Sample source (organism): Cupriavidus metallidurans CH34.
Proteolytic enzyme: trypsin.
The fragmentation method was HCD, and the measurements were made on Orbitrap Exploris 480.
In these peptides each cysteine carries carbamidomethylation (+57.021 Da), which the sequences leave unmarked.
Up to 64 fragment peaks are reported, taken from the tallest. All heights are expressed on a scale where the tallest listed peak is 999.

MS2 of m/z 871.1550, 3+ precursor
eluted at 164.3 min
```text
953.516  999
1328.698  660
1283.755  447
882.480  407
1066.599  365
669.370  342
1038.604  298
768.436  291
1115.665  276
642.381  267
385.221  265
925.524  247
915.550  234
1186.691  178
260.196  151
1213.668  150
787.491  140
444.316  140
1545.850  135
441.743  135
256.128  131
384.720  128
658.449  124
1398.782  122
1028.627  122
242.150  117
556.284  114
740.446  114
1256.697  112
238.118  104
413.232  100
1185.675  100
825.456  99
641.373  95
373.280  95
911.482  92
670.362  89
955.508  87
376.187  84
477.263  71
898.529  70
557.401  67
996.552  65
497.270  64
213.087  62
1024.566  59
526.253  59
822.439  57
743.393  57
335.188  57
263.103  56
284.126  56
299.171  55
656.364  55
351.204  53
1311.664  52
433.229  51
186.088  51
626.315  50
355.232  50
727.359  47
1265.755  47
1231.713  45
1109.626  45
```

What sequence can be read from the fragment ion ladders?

The precursor has m/z 871.1550 and charge 3+, which gives a neutral mass of 2610.443 Da.

y series (read from the C-terminus; start 19.018, water plus a proton):
y2 260.196: +241.178 = possibly K + L/I (order not shown)
y3 373.280: +113.084 = L/I
y4 444.316: +71.036 = A
y5 557.401: +113.085 = L/I
y6 658.449: +101.048 = T
y7 787.491: +129.042 = E
y8 915.550: +128.059 = Q
y9 1028.627: +113.077 = L/I
y10 1115.665: +87.038 = S
y12 1283.755: +168.090 = possibly A + P (order not shown)
y13 1398.782: +115.027 = D
y14 1545.850: +147.068 = F
The whole peptide (MH+) lies 1065.60 above the last y ion, matching a gap, left open

b ladder (N-terminus first), start = proton (1.007):
b? 385.221: +384.214 = a gap, left open
b? 556.284: +171.063 = possibly G + N (order not shown)
b? 669.370: +113.086 = L/I
b? 768.436: +99.066 = V
b? 825.456: +57.020 = G
b? 882.480: +57.024 = G
b? 953.516: +71.036 = A
b? 1066.599: +113.083 = L/I
b? 1213.668: +147.069 = F
b? 1328.698: +115.030 = D

Combined: (384.214 Da)(171.063 Da)LVGGALFD(168.090 Da)SLQETLAL(241.178 Da). These steps give only the mass of each gap. L is written for L/I.

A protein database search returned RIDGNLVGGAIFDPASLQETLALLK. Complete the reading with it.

- RID: calculated 384.212, observed 384.214
- GN: calculated 171.064, observed 171.063
- PA: calculated 168.090, observed 168.090
- LK: calculated 241.179, observed 241.178
The peptide's calculated mass is 2610.438 Da.

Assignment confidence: very strong
Peak labels:
internal GGA 186.088
internal DP 213.087
internal PAS-H2O 238.118
internal LQ 242.150
internal PAS 256.128
y2 260.196
internal FD 263.103
internal DPA 284.126
internal GGAI 299.171
b6^2 335.188
y3 373.280
internal IFD 376.187
b7^2 384.720
b3 385.221
b8^2 413.232
b9-NH3^2 433.229
b9^2 441.743
y4 444.316
b10^2 477.263
internal PASLQ 497.270
b5 556.284
y5 557.401
internal PASLQE 626.315
a6 641.373
y12^2 642.381
y6 658.449
b6 669.370
b7 768.436
y7 787.491
b8 825.456
b9 882.480
y8-NH3 898.529
y8 915.550
a10 925.524
b10 953.516
y9 1028.627
a11 1038.604
b11 1066.599
y10 1115.665
a12 1185.675
b12 1213.668
y12-H2O 1265.755
y12 1283.755
b13-NH3 1311.664
b13 1328.698
y13 1398.782
y14 1545.850